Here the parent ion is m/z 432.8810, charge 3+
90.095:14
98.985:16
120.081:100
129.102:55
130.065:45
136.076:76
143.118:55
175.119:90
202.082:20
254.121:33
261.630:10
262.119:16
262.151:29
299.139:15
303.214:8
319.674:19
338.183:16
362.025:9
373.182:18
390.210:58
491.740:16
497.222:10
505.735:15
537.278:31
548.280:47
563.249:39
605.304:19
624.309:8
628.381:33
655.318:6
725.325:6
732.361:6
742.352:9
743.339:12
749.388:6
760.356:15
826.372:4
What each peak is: [(175.119, "y1 +R"), (262.151, "y2 +S"), (390.210, "y3 +Q"), (537.278, "y4 +F"), (624.309, "y5 +S"), (826.372, "y7 +DS"), (491.740, "y8^2+ +R"), (548.280, "y9^2+ +I"), (605.304, "y10^2+ +N"), (202.082, "b2 +SN"), (760.356, "b7"), (373.182, "y3-NH3"), (655.318, "b6-H2O"), (742.352, "b7-H2O"), (743.339, "b7-NH3"), (732.361, "a7"), (120.081, "imm. F")]
Suggested sequence: SNIRDSSFQSR
Posterior probability: 99%
Modifications: none; Chemical formula: C52H85N19O20; Explained intensity: 50%; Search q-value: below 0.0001; Observed mass: 1295.621 Da

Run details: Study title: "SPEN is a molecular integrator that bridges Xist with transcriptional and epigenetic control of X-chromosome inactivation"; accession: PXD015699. This sample is of Mus musculus origin. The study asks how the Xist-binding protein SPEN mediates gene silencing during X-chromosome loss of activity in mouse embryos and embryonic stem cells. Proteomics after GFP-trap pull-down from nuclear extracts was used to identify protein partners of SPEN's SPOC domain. The sample: material: nuclear extract; extract: GFP-trap immunoprecipitate. Proteins were cut into peptides with trypsin. Acquired on Q Exactive HF-X with HCD.